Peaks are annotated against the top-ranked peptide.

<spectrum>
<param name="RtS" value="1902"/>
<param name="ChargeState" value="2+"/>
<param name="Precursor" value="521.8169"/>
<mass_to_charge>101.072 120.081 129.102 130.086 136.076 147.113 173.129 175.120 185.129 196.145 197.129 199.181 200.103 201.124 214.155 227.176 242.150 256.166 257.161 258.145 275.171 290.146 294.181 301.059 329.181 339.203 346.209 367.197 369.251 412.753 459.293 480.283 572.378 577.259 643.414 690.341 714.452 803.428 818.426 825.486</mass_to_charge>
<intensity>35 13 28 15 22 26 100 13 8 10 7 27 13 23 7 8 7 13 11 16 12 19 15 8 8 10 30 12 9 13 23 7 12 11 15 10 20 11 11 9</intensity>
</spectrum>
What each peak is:
mz,ion
147.113,y1
275.171,y2
346.209,y3
459.293,y4
572.378,y5
643.414,y6
714.452,y7
201.124,b2
329.181,b3
129.102,y1-H2O
130.086,y1-NH3
257.161,y2-H2O
258.145,y2-NH3
825.486,y8-NH3
173.129,a2
185.129,int AL
199.181,int LL-CO
200.103,int QA
214.155,int LQ-CO
227.176,int LL
242.150,int LQ
256.166,int AAL
369.251,int AALL
101.072,Imm-Q
Putative peptide: SLQAALLAQK [0.99]
Elemental formula: C46H83N13O14
Monoisotopic mass: 1041.6182 Da
Mass error: +1.0 ppm
Matched intensity: 71%
Cleavages seen: 8 of 9
Source protein: Adenylate kinase 8 (AK8, Q96MA6)
Observed mass: 1041.619 Da
Order not fixed by the main ion series: S1-L2

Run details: The sample material stems from Homo sapiens. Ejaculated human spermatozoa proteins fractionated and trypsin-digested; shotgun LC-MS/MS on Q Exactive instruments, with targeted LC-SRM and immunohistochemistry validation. Experimental condition: material: ejaculated spermatozoa. Protein cleavage by trypsin. Acquired with HCD fragmentation.